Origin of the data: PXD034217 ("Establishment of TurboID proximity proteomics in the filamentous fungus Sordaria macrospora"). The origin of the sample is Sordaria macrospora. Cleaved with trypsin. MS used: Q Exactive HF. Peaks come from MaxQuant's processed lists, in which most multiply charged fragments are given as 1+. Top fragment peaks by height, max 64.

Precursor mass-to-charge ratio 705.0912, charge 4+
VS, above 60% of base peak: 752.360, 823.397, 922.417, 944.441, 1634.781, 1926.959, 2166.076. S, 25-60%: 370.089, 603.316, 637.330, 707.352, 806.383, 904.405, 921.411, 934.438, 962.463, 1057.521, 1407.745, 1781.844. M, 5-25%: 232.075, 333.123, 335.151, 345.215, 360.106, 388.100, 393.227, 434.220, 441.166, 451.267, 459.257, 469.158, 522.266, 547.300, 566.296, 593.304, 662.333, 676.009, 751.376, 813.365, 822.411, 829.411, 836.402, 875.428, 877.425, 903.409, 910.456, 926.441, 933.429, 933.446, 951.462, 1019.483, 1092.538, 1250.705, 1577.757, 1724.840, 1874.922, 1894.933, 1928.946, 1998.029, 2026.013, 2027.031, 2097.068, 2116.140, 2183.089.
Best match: (cam)-IAVEHGAQM(ox)IHPGYGFLSENAEFAR
Certainty: unlikely, 10%
Alternative assignments: IAVEHGAQM(ox)IH(cam)PGYGFLSENAEFAR [unlikely, 10%]; IAVEH(cam)GAQM(ox)IHPGYGFLSENAEFAR [unlikely, 10%]
The fragments leave the site open.
Fragment matches, taking the likeliest candidate: [(1634.781, "b15"), (1781.844, "b16"), (707.352, "y6"), (593.304, "y5"), (1019.483, "y9-17"), (1894.933, "b17"), (1577.757, "b14"), (393.227, "y3"), (522.266, "y4"), (836.402, "y7")]